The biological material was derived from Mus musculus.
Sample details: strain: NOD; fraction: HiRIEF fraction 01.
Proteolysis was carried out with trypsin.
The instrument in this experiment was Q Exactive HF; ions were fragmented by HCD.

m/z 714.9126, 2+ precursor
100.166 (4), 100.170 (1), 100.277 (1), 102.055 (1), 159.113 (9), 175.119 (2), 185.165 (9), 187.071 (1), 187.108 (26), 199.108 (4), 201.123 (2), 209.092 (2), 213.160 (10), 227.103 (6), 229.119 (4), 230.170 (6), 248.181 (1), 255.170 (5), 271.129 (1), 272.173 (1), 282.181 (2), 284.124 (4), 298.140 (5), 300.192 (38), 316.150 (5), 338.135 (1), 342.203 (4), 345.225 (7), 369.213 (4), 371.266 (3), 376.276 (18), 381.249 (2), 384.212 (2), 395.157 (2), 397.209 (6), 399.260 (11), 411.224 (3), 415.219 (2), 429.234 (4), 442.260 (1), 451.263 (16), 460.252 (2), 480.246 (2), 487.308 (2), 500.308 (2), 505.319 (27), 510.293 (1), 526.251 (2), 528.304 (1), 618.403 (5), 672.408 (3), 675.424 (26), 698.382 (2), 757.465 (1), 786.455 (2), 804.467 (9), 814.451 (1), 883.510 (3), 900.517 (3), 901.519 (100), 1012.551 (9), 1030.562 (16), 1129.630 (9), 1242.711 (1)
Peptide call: SVIVEPEGIEK(+229.16)
Confidence: confident, 99%
Could also be: none close
Modified residues: a TMT 6/10/11-plex tag on K11
Elemental formula: C61[13C]4H110N13[15N]O21
Calculated monoisotopic mass: 1427.8075 Da
Cleavages seen: 9 of 10
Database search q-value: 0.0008
Protein: Pregnancy zone protein (Pzp, Q61838)
Location: 914-924
Taxon: Mus musculus
Precursor neutral mass: 1427.811 Da
Residues whose order the peaks leave open: S1-V2
Identified fragments:
y1: 376.276
y2: 505.319
y3: 618.403
y4: 675.424
y5: 804.467
y6: 901.519
y6 2+: 451.263
y7: 1030.562
y8: 1129.630
y9: 1242.711
b2: 187.108
b3: 300.192
b4: 399.260
b5: 528.304
y2-H2O: 487.308
y5-H2O: 786.455
y6-H2O: 883.510
y6-H2O 2+: 442.260
y7-H2O: 1012.551
b3-H2O: 282.181
b4-H2O: 381.249
b5-H2O: 510.293
a2: 159.113
a4: 371.266
a5: 500.308
internal VI-CO: 185.165
internal EG: 187.071
internal EP-CO: 199.108
internal VE-CO: 201.123
internal EP-H2O: 209.092
internal VI: 213.160
internal EP: 227.103
internal VE: 229.119
internal PEG: 284.124
internal IVE: 342.203
internal PEGI: 397.209
internal PEGIE: 526.251
Imm-E: 102.055
intact tag: 230.170